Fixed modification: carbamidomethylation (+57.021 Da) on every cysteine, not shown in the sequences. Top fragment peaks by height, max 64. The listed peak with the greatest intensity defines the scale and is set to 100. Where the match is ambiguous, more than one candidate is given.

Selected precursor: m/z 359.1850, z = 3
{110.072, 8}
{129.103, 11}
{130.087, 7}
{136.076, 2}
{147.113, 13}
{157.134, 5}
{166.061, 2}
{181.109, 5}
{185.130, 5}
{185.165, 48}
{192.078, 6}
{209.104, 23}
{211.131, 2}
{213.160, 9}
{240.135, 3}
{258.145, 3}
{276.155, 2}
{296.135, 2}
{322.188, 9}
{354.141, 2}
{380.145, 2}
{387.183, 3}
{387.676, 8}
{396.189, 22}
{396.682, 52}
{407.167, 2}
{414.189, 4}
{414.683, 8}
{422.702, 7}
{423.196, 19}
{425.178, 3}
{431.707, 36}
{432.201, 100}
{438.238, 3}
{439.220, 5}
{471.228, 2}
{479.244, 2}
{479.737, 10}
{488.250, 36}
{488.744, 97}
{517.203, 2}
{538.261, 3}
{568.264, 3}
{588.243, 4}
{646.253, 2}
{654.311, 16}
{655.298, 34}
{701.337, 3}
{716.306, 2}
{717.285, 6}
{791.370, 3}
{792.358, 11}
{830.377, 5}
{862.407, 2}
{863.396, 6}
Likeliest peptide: VIAHSEYQ[Deamidated]K [99%]
Mods: deamidation on Q8
Formula: C48H74N12O16
Share of listed intensity explained: 74%
Bonds covered: 8 of 8
Precursor neutral mass: 1074.533 Da
Residues whose order the peaks leave open: none
Matched peaks:
{110.072, 8} [imm(H)]
{129.103, 11} [y1-H2O]
{130.087, 7} [y1-NH3]
{136.076, 2} [imm(Y)]
{147.113, 13} [y1]
{157.134, 5} [IA-CO internal]
{166.061, 2} [unknown]
{181.109, 5} [AH-CO internal]
{185.130, 5} [IA internal]
{185.165, 48} [a2]
{192.078, 6} [unknown]
{209.104, 23} [AH internal]
{211.131, 2} [b4++]
{213.160, 9} [b2]
{240.135, 3} [unknown]
{258.145, 3} [y2-H2O]
{276.155, 2} [y2]
{296.135, 2} [AHS internal]
{322.188, 9} [IAH internal]
{354.141, 2} [HSE internal]
{380.145, 2} [SEY internal]
{387.183, 3} [unknown]
{387.676, 8} [y6-H2O++]
{396.189, 22} [unknown]
{396.682, 52} [y6++]
{407.167, 2} [unknown]
{414.189, 4} [unknown]
{414.683, 8} [unknown]
{422.702, 7} [unknown]
{423.196, 19} [y7-H2O++]
{425.178, 3} [AHSE internal]
{431.707, 36} [unknown]
{432.201, 100} [y7++]
{438.238, 3} [unknown]
{439.220, 5} [y3]
{471.228, 2} [unknown]
{479.244, 2} [unknown]
{479.737, 10} [y8-H2O++]
{488.250, 36} [unknown]
{488.744, 97} [y8++]
{517.203, 2} [HSEY internal]
{538.261, 3} [unknown]
{568.264, 3} [y4]
{588.243, 4} [unknown]
{646.253, 2} [unknown]
{654.311, 16} [unknown]
{655.298, 34} [y5]
{701.337, 3} [unknown]
{716.306, 2} [unknown]
{717.285, 6} [unknown]
{791.370, 3} [unknown]
{792.358, 11} [y6]
{830.377, 5} [unknown]
{862.407, 2} [unknown]
{863.396, 6} [y7]

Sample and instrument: Organism: Homo sapiens. The digestion used trypsin. Peptides were fragmented with HCD.